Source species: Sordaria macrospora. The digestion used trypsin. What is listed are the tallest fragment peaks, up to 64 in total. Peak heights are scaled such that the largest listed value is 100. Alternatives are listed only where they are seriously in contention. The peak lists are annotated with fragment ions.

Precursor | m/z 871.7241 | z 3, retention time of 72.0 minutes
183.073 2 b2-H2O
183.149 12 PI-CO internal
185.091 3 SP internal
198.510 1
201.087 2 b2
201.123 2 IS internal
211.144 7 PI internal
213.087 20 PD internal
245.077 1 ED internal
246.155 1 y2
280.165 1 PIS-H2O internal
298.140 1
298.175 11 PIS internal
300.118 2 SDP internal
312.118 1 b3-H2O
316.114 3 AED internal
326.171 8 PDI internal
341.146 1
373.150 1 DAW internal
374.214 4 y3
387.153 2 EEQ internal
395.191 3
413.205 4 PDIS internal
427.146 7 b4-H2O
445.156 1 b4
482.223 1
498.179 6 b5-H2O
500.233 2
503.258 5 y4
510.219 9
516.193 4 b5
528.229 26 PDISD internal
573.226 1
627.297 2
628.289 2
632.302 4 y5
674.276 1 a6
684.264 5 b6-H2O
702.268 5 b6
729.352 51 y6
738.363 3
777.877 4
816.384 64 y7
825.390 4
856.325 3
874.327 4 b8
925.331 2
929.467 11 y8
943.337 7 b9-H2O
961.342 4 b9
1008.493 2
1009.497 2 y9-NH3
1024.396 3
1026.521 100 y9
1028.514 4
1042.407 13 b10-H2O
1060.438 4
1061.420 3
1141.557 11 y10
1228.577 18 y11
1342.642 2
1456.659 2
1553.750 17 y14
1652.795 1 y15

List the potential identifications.
EAEDAWDGSVPDISDPISPEEQAR, secure, 99%

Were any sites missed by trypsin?
No missed cleavages.

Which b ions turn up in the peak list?
b2, b4, b5, b6, b8 and b9.

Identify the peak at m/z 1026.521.
m/z 1026.521: y9, the last 9 residues (PISPEEQAR), charge 1+.

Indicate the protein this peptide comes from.
Protein required for cell viability (SMACR_02355, A0A8S9A0J6), residues 687 to 710.